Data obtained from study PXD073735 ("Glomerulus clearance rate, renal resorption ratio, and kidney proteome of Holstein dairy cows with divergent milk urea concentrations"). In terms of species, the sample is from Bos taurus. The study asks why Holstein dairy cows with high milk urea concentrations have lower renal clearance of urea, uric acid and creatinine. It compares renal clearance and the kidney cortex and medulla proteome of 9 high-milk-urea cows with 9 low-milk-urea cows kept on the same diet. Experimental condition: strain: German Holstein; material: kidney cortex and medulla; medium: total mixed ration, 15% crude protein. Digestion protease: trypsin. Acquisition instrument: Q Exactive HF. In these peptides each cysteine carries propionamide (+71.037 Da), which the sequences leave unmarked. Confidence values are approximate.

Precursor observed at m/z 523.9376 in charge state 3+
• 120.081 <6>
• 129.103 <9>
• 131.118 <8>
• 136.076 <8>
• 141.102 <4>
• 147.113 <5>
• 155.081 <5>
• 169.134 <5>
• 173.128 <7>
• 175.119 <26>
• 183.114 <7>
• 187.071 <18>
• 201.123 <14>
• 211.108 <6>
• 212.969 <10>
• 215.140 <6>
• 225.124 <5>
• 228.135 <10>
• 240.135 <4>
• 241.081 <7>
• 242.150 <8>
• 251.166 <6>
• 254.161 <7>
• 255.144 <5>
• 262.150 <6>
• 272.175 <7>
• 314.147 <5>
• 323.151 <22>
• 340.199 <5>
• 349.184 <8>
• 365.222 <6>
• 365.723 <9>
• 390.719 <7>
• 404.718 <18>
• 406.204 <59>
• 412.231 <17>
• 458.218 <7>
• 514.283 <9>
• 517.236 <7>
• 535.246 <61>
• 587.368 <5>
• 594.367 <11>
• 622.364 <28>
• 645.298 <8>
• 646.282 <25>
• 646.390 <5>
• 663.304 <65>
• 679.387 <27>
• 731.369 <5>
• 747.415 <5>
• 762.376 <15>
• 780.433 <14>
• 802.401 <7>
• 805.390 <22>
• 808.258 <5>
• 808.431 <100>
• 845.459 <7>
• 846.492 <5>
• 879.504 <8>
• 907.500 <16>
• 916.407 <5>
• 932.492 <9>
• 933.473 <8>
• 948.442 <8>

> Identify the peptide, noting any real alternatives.
RPTGPLGEVQEGSSR - near certain

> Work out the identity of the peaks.
808.431 -> b8, 663.304 -> y6, 535.246 -> y5, 406.204 -> y4, 622.364 -> b6, 679.387 -> b7, 175.119 -> y1, 646.282 -> y6-NH3, 323.151 -> y6-H2O++, 404.718 -> b8++, 187.071 -> internal GE, 412.231 -> b4, 907.500 -> b9, 762.376 -> y7, 780.433 -> a8, 594.367 -> a6, 228.135 -> internal VQ, 645.298 -> y6-H2O, 879.504 -> a9, 948.442 -> y9, 349.184 -> y3, 254.161 -> b2, 517.236 -> y5-H2O, 262.150 -> y2, 255.144 -> b5++, 155.081 -> internal GP, 340.199 -> b7++

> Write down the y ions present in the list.
y1, y2, y3, y4, y5, y6, y7 and y9.

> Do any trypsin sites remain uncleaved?
No, none.

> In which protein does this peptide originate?
LLGL scribble cell polarity complex component 2 (LLGL2, A6H7I2), residues 668 to 682.

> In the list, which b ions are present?
b2, b4, b5, b6, b7, b8 and b9.